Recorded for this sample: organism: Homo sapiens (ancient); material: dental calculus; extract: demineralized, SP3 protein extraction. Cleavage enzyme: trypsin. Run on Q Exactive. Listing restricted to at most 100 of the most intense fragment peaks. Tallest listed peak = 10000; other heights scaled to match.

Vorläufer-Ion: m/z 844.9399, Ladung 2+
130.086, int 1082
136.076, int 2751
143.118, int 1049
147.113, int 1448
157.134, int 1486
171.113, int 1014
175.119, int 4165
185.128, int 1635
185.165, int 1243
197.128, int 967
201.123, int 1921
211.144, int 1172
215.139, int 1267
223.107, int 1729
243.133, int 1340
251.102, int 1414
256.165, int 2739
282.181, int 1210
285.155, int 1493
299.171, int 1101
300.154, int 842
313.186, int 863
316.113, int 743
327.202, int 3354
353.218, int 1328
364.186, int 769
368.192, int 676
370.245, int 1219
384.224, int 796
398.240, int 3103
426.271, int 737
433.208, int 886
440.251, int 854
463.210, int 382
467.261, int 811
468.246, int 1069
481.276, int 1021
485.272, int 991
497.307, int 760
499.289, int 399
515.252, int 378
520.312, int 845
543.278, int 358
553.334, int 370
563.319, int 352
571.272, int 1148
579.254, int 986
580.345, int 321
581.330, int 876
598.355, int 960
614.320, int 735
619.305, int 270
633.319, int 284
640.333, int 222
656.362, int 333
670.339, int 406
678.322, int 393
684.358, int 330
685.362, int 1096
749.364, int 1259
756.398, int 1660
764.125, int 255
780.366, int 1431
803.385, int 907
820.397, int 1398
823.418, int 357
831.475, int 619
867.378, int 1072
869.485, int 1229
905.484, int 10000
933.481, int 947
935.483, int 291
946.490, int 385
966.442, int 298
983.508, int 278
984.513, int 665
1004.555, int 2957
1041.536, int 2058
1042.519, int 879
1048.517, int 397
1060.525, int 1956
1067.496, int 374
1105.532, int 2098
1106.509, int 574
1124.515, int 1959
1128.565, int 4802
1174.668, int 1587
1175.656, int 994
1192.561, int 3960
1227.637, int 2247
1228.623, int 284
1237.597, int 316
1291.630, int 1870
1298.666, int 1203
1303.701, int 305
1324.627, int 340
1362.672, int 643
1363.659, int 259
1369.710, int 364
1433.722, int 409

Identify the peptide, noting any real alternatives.
AALAAVSGDLAAVEQM[+15.9949]R (confidence 99%)

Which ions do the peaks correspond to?
m/z 175.119: y1
m/z 256.165: b3
m/z 300.154: DLA internal
m/z 327.202: b4
m/z 370.245: a5
m/z 398.240: b5
m/z 497.307: b6
m/z 579.254: y4
m/z 678.322: y5
m/z 685.362: y6-CH4SO
m/z 749.364: y6
m/z 756.398: y7-CH4SO
m/z 820.397: y7
m/z 869.485: y8-CH4SO
m/z 933.481: y8
m/z 984.513: y9-CH4SO
m/z 1041.536: y10-CH4SO
m/z 1048.517: y9
m/z 1105.532: y10
m/z 1128.565: y11-CH4SO
m/z 1192.561: y11
m/z 1227.637: y12-CH4SO
m/z 1291.630: y12
m/z 1298.666: y13-CH4SO
m/z 1362.672: y13
m/z 1369.710: y14-CH4SO

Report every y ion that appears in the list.
y1, y4, y5, y6, y7, y8, y9, y10, y11, y12 and y13.

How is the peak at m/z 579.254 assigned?
The ion y4 accounts for m/z 579.254: the last 4 residues (EQMR), charge 1+.

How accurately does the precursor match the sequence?
Calculated m/z: 844.9354; error: +5.3 ppm.